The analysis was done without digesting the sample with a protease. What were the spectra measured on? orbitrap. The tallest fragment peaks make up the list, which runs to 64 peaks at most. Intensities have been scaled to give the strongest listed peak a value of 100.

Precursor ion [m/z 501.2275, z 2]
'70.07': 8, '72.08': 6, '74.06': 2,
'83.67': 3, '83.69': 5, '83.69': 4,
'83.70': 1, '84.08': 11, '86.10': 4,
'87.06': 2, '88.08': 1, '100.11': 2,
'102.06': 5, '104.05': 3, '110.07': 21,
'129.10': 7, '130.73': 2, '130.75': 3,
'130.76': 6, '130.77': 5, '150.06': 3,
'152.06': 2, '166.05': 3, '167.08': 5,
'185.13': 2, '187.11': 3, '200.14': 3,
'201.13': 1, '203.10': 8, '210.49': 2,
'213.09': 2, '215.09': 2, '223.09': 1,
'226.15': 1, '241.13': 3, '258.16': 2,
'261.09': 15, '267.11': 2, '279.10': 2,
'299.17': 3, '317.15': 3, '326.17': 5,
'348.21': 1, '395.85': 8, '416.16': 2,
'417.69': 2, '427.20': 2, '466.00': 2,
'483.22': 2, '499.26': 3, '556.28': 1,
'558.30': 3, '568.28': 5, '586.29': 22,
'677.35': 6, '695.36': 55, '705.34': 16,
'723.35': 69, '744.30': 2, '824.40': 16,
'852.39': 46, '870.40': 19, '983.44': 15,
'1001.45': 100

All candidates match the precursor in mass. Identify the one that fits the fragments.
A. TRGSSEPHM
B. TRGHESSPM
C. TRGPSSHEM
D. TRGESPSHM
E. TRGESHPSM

Select C (TRGPSSHEM).

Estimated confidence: 0.99
Fragment annotation: 150.06 -> y1 | 279.10 -> y2 | 416.16 -> y3 | 744.30 -> y7 | 258.16 -> b2 | 499.26 -> b5 | 586.29 -> b6 | 723.35 -> b7 | 852.39 -> b8 | 261.09 -> y2-18 | 241.13 -> b2-17 | 568.28 -> b6-18 | 705.34 -> b7-18 | 417.69 -> b8-18(2+) | 74.06 -> a1 | 558.30 -> a6 | 695.36 -> a7 | 824.40 -> a8 | 1001.45 -> precursor | 70.07 -> P immonium | 102.06 -> E immonium | 104.05 -> M immonium | 110.07 -> H immonium